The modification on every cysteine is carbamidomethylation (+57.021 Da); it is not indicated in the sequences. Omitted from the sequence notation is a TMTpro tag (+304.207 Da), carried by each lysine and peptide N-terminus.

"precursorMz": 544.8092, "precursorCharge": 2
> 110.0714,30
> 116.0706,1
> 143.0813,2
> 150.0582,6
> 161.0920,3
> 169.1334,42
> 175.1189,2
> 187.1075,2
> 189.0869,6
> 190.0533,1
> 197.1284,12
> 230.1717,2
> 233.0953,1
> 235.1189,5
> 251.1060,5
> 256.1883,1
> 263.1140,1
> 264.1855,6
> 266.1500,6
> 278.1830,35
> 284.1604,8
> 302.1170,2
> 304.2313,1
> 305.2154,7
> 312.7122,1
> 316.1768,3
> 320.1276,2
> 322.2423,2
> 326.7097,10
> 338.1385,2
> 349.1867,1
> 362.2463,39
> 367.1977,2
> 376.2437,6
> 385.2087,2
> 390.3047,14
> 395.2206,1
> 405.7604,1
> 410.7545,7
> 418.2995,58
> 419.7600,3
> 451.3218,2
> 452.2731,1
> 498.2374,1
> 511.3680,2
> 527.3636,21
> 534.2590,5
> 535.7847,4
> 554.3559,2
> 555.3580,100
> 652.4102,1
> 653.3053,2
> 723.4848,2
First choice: IHPVSTM
Match confidence: near certain
Modified residues: only the fixed ones | Elemental formula: C42[13C]7H82N10[15N]2O13S | Precursor error: +1.6 ppm | Neutral mass: 1087.604 Da | Termini: one end was not made by the enzyme | Order taken from the database: none
Annotation: 150.06 y1, 251.11 y2, 338.14 y3, 534.26 y5, 418.30 b1, 555.36 b2, 652.41 b3, 376.24 b4²⁺, 419.76 b5²⁺, 233.10 y2-H2O, 320.13 y3-H2O, 653.31 y6-H2O, 410.75 b5-H2O²⁺, 390.30 a1, 527.36 a2, 161.09 internal ST-CO, 169.13 internal PV-CO, 187.11 internal VS, 189.09 internal ST, 197.13 internal PV, 235.12 internal HP, 266.15 internal PVS-H2O, 284.16 internal PVS, 385.21 internal PVST, 110.07 H immonium, 305.22 whole tag

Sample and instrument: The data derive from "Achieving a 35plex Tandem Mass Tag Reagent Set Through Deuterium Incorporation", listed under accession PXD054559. The biological material was derived from Homo sapiens. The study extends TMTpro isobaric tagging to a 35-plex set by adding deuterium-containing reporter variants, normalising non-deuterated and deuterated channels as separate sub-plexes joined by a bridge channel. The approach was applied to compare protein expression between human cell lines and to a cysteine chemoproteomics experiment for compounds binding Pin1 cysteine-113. Sample conditions: material: cells. Proteins were digested with trypsin. Note that fragmentation was by HCD.